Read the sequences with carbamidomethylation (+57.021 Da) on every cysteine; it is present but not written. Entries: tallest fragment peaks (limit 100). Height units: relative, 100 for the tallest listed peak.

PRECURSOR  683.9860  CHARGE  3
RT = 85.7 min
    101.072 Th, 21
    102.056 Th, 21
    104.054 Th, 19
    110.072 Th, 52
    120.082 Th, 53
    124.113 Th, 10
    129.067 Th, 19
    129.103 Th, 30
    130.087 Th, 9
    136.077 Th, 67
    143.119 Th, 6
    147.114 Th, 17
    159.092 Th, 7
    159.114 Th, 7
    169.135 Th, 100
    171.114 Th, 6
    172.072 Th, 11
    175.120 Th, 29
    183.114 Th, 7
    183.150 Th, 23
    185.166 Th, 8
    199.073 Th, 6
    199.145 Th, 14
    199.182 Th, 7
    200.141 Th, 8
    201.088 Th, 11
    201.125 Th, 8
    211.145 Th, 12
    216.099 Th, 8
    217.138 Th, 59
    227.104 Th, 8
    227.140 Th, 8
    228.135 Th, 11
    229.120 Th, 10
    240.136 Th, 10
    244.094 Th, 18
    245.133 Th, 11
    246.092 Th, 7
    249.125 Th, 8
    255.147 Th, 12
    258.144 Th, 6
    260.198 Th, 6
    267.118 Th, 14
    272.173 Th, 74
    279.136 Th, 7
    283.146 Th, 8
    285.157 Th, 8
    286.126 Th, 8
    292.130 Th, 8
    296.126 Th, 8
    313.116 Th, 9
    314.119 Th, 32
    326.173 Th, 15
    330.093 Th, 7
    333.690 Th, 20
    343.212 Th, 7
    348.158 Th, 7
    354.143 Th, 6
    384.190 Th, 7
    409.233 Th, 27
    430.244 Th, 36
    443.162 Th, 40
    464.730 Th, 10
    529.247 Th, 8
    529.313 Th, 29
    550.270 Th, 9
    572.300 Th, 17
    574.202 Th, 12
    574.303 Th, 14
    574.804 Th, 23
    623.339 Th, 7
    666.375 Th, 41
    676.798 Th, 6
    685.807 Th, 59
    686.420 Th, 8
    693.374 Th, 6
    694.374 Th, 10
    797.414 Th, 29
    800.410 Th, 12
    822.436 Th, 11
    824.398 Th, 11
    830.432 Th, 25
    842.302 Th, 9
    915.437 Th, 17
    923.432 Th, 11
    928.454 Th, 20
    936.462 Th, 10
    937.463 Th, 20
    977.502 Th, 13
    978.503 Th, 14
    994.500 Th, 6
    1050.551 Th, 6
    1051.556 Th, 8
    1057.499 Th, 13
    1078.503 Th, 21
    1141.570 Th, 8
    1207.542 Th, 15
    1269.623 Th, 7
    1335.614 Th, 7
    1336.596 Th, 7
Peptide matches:
  LMGGLNEQEYDDLYHPR 99%
PTMs: none
Calculated mass: 2048.9262 Da
Mass error: +4.9 ppm
Explained intensity: 31%
From protein: Mcu1p (MCU1, Q5AKZ4)
Position in protein: 157-173
Measured neutral mass: 2048.936 Da
Residues whose order the peaks leave open: L1-M2, G3-E7, D12-L13
Identified fragments: 175.120 [y1 +R] | 272.173 [y2 +P] | 409.233 [y3 +H] | 572.300 [y4 +Y] | 800.410 [y6 +DL] | 915.437 [y7 +D] | 1078.503 [y8 +Y] | 1207.542 [y9 +E] | 1335.614 [y10 +Q] | 245.133 [b2 +LM] | 255.147 [y2-NH3] | 217.138 [a2] | 228.135 [GGL internal] | 246.092 [MGG internal] | 285.157 [GLN internal] | 529.247 [DLYH internal] | 101.072 [immonium Q] | 102.056 [immonium E] | 104.054 [immonium M] | 110.072 [immonium H] | 136.077 [immonium Y]

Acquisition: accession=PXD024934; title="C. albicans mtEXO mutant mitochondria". Sample organism: Candida albicans. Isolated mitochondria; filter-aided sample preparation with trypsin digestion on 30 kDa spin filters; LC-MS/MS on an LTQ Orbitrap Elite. Protease: trypsin. Which instrument and fragmentation? LTQ Orbitrap Elite and HCD.